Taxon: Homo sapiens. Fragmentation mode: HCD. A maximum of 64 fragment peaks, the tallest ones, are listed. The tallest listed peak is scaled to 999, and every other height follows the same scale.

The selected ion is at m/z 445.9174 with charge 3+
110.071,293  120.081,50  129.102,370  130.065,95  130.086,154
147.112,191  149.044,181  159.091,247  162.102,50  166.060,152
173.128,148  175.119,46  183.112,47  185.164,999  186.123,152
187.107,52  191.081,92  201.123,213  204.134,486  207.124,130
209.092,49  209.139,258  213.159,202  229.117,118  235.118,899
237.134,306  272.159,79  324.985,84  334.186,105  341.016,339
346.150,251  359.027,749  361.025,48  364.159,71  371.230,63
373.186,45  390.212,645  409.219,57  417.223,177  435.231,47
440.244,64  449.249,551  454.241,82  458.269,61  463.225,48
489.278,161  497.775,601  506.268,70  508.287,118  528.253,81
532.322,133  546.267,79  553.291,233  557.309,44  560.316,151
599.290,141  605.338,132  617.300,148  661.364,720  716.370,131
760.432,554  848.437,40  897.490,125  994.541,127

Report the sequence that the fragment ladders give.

Precursor: m/z 445.9174; charge: 3+; neutral mass: 1334.730 Da.

The y series is read from the C-terminus and starts from water plus a proton (19.018):
y1 147.112: +128.094 = K
y2 204.134: +57.022 = G
y3 390.212: +186.078 = W
y4 489.278: +99.066 = V
y5 560.316: +71.038 = A
y6 661.364: +101.048 = T
y7 760.432: +99.068 = V
y8 897.490: +137.058 = H
y9 994.541: +97.051 = P
From the final y ion to the full peptide (MH+): 341.20 = a stretch that the mass alone does not identify

So far the sequence reads (341.20 Da)PHVTAVWGK, with masses in place of the unread parts.

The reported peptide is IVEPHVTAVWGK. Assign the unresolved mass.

341.20: IVE, 341.195 by calculation
Total: 1334.735 Da calculated, 1334.730 Da from the precursor.

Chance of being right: 99%
Labelled peaks: imm(H) = 110.071, y1-H2O = 129.102, y1-NH3 = 130.086, y1 = 147.112, imm(W) = 159.091, int(VT-CO) = 173.128, int(VT-H2O) = 183.112, a2 = 185.164, y2-H2O = 186.123, y2-NH3 = 187.107, int(VT) = 201.123, y2 = 204.134, int(PH-CO) = 207.124, int(HV-CO) = 209.139, b2 = 213.159, int(VE) = 229.117, int(PH) = 235.118, int(HV) = 237.134, int(VTA) = 272.159, int(PHV) = 334.186, int(EPH-H2O) = 346.150, int(EPH) = 364.159, int(VTAV) = 371.230, y3-NH3 = 373.186, y3 = 390.212, int(HVTA) = 409.219, int(PHVT) = 435.231, prec-NH3^3 = 440.244, y8^2 = 449.249, int(VEPH) = 463.225, y4 = 489.278, y9^2 = 497.775, int(PHVTA) = 506.268, y10-H2O^2 = 553.291, y5 = 560.316, int(PHVTAV) = 605.338, y6 = 661.364, y7 = 760.432, y8 = 897.490, y9 = 994.541